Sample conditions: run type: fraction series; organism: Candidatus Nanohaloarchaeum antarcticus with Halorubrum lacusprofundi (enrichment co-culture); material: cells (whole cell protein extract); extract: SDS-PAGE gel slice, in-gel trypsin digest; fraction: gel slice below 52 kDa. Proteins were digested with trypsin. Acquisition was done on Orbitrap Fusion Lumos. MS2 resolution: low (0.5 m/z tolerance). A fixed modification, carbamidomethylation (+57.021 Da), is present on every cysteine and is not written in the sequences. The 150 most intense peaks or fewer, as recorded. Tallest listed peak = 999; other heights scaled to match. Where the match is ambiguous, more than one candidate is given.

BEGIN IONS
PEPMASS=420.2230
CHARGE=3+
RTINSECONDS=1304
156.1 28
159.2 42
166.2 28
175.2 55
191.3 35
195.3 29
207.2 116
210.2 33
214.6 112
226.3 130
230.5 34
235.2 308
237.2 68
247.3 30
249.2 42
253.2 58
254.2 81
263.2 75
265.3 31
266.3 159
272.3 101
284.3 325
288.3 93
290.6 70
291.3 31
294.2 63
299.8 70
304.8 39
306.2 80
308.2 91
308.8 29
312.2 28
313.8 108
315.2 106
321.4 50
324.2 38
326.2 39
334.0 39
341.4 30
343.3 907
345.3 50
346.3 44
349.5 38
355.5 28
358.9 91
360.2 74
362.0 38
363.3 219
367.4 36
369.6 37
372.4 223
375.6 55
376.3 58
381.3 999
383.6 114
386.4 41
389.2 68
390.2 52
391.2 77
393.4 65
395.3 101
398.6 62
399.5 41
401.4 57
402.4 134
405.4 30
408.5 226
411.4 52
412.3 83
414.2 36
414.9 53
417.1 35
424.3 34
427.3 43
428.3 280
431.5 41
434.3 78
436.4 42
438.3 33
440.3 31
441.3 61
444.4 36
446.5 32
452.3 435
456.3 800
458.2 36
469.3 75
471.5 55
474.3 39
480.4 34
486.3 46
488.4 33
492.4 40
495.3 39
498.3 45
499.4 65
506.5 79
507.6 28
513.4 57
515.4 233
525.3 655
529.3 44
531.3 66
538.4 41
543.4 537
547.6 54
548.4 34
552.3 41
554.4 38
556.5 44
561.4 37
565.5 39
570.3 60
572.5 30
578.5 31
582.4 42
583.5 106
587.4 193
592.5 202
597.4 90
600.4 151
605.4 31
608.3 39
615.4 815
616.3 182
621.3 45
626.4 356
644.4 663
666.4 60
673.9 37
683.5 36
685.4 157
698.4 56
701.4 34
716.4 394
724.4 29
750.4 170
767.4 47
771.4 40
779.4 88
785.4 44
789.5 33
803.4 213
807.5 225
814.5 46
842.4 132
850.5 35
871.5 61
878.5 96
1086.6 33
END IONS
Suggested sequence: RGEISTYAPHK (almost certain, 99%)
Modified residues: none | Precursor mass error: +0.5 ppm | Backbone bonds with an ion: 7 of 10 | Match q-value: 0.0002 | Order taken from the database: R1-E3, H10-K11
Fragment assignments:
381.3  y(3)+
343.3  b(3)+
615.4  y(5)+
456.3  b(4)+
644.4  b(6)+
525.3  b(5)-H2O+
543.4  b(5)+
452.3  y(4)+
716.4  y(6)+
626.4  b(6)-H2O+
284.3  y(2)+
428.3  a(4)+
807.5  b(7)+
363.3  y(3)-H2O+
803.4  y(7)+
616.3  y(5)+ isotope
266.3  y(2)-H2O+
402.4  y(7)++
313.8  b(6)-H2O++
315.2  a(3)+
272.3  b(5)++
395.3  b(7)-H2O++
878.5  b(8)+
308.2  y(5)++
358.9  y(6)++